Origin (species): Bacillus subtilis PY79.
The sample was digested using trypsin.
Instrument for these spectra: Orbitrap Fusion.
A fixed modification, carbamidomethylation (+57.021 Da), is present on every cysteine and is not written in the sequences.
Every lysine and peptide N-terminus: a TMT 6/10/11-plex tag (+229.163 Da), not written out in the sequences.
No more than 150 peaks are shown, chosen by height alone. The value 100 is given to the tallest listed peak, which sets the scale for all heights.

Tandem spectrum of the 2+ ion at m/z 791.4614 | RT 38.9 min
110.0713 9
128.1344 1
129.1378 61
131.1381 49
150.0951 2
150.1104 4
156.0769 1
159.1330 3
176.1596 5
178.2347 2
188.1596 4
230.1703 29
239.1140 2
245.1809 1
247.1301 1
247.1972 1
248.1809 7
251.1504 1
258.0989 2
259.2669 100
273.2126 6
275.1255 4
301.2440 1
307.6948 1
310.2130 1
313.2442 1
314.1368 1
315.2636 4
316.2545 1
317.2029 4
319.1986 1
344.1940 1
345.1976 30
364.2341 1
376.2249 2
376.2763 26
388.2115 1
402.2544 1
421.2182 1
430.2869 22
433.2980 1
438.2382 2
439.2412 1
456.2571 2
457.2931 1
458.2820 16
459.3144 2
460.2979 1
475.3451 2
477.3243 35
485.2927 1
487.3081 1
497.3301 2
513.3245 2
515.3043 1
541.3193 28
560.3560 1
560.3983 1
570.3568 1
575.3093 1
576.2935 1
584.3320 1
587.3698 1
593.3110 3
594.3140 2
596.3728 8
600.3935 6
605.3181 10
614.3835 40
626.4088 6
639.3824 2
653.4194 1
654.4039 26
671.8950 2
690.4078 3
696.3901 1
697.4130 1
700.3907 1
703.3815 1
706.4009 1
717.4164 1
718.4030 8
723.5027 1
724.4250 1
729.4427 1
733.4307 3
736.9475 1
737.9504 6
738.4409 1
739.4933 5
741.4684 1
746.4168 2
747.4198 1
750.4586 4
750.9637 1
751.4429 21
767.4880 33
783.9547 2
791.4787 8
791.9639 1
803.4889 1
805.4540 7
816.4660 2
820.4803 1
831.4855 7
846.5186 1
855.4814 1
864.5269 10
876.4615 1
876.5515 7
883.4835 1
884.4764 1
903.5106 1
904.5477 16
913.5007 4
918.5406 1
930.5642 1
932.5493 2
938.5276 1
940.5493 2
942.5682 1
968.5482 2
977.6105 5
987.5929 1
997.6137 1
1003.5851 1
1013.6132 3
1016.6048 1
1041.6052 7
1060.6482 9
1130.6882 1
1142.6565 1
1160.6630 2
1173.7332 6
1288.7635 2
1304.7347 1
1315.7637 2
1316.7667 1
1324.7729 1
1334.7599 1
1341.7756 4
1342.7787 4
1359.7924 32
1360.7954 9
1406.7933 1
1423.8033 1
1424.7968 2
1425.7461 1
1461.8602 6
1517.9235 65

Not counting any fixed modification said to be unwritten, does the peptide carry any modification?
Yes, the following: oxidation on M3.

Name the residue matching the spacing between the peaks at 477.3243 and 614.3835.
Measured gap 137.0592 versus residue mass 137.0589: a match to histidine (H).

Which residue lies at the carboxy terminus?
K, lysine.

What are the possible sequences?
DIM[Oxidation]ILHHTK
Confidence: 99%

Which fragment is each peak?
376.2763: y1 | 477.3243: y2 | 614.3835: y3 | 751.4429: y4 | 376.2249: y4 2+ | 864.5269: y5 | 977.6105: y6 | 345.1976: b1 | 458.2820: b2 | 605.3181: b3 | 718.4030: b4 | 831.4855: b5 | 968.5482: b6 | 459.3144: y2-H2O | 460.2979: y2-NH3 | 596.3728: y3-H2O | 733.4307: y4-H2O | 846.5186: y5-H2O | 1060.6482: y7-CH4SO | 1173.7332: y8-CH4SO | 541.3193: b3-CH4SO | 654.4039: b4-CH4SO | 700.3907: b4-H2O | 767.4880: b5-CH4SO | 904.5477: b6-CH4SO | 1041.6052: b7-CH4SO | 1142.6565: b8-CH4SO | 317.2029: a1 | 430.2869: a2 | 690.4078: a4 | 803.4889: a5 | 940.5493: a6 | 364.2341: int(ILH) | 388.2115: int(LHH) | 110.0713: H immonium | 230.1703: intact tag | 128.1344: reporter ion | 129.1378: reporter ion | 131.1381: reporter ion

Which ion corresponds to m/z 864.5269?
m/z 864.5269 represents y5, namely the last 5 residues (LHHTK), charge 1+.

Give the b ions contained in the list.
b1, b2, b3, b4, b5 and b6.

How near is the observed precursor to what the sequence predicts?
The expected m/z is 791.4630, making the error -2.0 ppm.

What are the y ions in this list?
y1, y2, y3, y4, y5 and y6.